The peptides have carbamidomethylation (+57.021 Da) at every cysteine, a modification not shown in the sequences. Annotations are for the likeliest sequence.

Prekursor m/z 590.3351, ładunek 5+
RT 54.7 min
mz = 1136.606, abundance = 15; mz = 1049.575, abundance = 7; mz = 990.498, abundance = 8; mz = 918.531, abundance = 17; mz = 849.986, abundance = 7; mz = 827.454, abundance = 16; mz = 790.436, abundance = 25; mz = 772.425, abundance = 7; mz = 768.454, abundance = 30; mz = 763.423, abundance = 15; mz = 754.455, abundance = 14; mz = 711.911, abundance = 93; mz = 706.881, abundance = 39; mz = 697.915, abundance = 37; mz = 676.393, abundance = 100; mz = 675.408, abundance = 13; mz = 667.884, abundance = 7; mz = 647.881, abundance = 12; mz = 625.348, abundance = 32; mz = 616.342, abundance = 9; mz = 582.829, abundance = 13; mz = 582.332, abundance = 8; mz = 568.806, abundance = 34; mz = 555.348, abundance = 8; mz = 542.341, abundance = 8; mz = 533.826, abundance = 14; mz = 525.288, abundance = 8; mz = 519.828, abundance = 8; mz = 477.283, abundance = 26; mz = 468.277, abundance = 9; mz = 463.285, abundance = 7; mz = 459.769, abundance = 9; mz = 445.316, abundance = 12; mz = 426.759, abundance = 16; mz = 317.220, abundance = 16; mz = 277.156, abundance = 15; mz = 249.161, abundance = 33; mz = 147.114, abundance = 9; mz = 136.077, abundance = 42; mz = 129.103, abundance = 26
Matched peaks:
ion	m/z
y1	147.114
y3	317.220
y4	445.316
y6	675.408
y7	790.436
y8	918.531
y8^2+	459.769
y9	1049.575
y9^2+	525.288
y10	1136.606
y10^2+	568.806
y11^2+	625.348
y12^2+	706.881
y13^2+	763.423
y15^2+	827.454
b7^2+	426.759
b8^2+	477.283
b9^2+	533.826
b11^2+	647.881
b12^2+	676.393
b13^2+	711.911
b14^2+	768.454
b15^2+	849.986
y1-H2O	129.103
y7-H2O	772.425
y11-H2O^2+	616.342
b8-H2O^2+	468.277
b10-H2O^2+	582.332
b10-NH3^2+	582.829
b12-NH3^2+	667.884
int(LY-CO)	249.161
int(LY)	277.156
imm. Y	136.077
Best candidate: RSIRLPETIDLGALYLSMKDTEKGIK [99%]
Modified residues: none | Formula: C130H223N35O40S | Theoretical neutral mass: 2946.6212 Da | Mass error: +6.1 ppm | Matched intensity: 89% | Backbone bonds with an ion: 16 of 25 | Protein: Pleckstrin (PLEK, P08567) | Location: 116-141 | Neutral mass: 2946.639 Da | Order not fixed by the main ion series: R1-E7, D10-L11, T21-E22, G24-I25

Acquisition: Organism of origin: Homo sapiens. Proteins were subjected to digestion with trypsin. Fragmentation used: HCD.